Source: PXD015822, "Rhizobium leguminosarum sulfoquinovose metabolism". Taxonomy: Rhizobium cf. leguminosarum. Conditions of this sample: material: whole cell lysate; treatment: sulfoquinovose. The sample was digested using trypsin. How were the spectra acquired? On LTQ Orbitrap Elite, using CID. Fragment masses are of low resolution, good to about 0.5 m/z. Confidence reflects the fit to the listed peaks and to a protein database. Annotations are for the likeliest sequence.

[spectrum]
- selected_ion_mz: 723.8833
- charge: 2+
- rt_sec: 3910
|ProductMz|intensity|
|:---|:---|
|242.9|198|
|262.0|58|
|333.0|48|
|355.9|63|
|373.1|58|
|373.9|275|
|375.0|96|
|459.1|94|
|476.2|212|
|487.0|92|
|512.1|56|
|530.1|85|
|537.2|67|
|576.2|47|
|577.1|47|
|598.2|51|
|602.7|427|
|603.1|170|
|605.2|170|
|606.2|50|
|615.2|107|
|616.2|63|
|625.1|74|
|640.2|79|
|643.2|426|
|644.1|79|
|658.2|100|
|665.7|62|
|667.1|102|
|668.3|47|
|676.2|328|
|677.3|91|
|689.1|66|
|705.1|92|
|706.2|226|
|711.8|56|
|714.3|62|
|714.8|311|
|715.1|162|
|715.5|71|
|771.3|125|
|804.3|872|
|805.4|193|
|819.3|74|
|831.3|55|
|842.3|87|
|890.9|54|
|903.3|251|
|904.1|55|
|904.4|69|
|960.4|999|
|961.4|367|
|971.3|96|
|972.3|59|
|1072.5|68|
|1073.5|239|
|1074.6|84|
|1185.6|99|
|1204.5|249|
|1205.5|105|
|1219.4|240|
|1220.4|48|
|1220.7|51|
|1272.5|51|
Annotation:
960.4: y9
804.3: y7
602.7: y11++
643.2: b6
961.4: y9 M+1
676.2: y6
714.8: precursor-H2O++
373.9: b3
903.3: y8
1204.5: y11
1073.5: y10
476.2: y4
242.9: b2
805.4: y7 M+1
605.2: y5
771.3: b7
1205.5: y11 M+1
667.1: y12++
658.2: y6-H2O or y12-H2O++
1185.6: b11
971.3: b9
459.1: a4 or y4-NH3
487.0: b4
677.3: y6 M+1
842.3: b8
1074.6: y10 M+1
644.1: b6 M+1
625.1: b6-H2O
1072.5: b10
537.2: y10++
355.9: b3-H2O
972.3: b9 M+1
262.0: y2
1272.5: b12
606.2: y5 M+1
Candidate peptides: {"IEMLGVQAETLSR": "99%"}
PTMs: none
Theoretical neutral mass: 1445.7548 Da
Precursor error: -1.9 ppm
Share of listed intensity explained: 75%
Backbone bonds with an ion: 12 of 12
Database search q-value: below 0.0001
Source protein: CinA family protein (HLI17_11595, A0A7Y2W5Q7)
Position in protein: 64-76
Neutral mass: 1445.752 Da